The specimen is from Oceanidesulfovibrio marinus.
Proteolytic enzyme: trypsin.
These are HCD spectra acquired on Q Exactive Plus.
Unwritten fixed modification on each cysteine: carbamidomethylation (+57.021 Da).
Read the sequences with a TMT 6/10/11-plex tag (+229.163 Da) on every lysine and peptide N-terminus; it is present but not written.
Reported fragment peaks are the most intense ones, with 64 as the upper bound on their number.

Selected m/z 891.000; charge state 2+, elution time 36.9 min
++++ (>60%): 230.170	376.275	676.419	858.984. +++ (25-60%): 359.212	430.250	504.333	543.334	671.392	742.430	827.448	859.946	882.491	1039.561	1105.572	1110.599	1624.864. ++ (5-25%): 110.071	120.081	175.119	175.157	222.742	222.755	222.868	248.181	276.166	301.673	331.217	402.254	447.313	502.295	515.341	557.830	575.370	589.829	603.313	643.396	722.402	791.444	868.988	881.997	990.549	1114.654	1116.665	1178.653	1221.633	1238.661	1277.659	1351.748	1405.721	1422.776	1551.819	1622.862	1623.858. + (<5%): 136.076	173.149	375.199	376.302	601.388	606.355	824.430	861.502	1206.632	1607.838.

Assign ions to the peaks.
230.170 = tag ion | 376.275 = y1 | 676.419 = y4 | 543.334 = b3 | 430.250 = b2 | 671.392 = b4 | 359.212 = b1 | 742.430 = b5 | 882.491 = precursor-H2O++ isotope | 1105.572 = b8 | 1110.599 = y8 | 1039.561 = y7 | 504.333 = y2 | 575.370 = y3 | 881.997 = precursor-H2O++ | 1238.661 = y9 | 791.444 = y5 | 331.217 = a1 | 402.254 = a2 | 1422.776 = y11 | 1351.748 = y10 | 515.341 = a3 | 120.081 = imm(F) | 1405.721 = b11 | 1221.633 = y9-NH3 | 990.549 = b7 | 643.396 = a4 | 1277.659 = b10

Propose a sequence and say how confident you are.
1. EALQAFTDTAQK [secure]

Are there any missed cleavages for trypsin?
No missed cleavages.

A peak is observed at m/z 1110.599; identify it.
m/z 1110.599 corresponds to y8, i.e. the last 8 residues (AFTDTAQK), charge 1+.

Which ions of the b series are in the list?
b1, b2, b3, b4, b5, b7, b8, b10 and b11.